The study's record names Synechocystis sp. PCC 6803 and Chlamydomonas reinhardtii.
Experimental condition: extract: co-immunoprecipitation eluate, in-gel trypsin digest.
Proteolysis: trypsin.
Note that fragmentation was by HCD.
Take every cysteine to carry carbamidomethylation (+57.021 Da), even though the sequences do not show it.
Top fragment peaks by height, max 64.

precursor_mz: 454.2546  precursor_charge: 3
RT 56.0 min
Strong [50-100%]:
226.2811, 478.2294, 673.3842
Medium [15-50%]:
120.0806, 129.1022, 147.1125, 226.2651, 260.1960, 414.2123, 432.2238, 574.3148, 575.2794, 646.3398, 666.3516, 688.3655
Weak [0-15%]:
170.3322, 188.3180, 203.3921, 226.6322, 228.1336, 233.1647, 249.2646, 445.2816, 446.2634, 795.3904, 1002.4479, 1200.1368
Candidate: KFSDPIVQADIK, 99%
Mods: none
Monoisotopic mass: 1359.7398 Da
Intensity explained: 52%
Bond coverage: 7 of 11
Measured neutral mass: 1359.742 Da
Stretches of unproven order: K1-D4, A9-D10
Assigned peaks: 673.3842 -> y6, 478.2294 -> b4, 120.0806 -> imm. F, 129.1022 -> y1-18, 260.1960 -> y2, 688.3655 -> b6, 574.3148 -> y5, 575.2794 -> b5, 147.1125 -> y1, 446.2634 -> y4, 228.1336 -> internal-VQ